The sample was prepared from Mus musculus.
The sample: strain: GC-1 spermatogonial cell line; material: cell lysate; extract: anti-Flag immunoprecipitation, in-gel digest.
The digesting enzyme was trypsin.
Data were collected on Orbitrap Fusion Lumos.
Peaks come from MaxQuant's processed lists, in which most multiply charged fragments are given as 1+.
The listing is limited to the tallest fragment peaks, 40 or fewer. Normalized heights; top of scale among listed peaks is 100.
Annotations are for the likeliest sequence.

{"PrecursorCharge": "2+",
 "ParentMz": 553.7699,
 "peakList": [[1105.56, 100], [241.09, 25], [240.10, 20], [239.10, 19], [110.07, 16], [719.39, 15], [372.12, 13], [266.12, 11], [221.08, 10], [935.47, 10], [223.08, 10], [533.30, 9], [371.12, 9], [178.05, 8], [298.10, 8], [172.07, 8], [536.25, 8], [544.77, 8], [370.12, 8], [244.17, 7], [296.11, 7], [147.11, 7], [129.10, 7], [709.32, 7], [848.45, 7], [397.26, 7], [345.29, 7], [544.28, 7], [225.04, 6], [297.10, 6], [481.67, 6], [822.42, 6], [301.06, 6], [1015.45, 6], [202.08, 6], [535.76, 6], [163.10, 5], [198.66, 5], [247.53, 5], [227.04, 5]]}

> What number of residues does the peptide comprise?
Its length is 11 residues.

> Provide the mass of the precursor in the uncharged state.
With 1.00728 as the proton mass, (m/z − 1.00728) × 2 = 1105.525 Da.

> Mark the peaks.
129.10 y1-18, 147.11 y1, 172.07 b2, 241.09 b3-18, 244.17 y2, 371.12 b4-17, 533.30 y5, 544.77 p-18^2, 719.39 y7, 848.45 y8, 935.47 y9

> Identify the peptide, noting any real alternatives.
1. GNSESVSTTPK [very strong]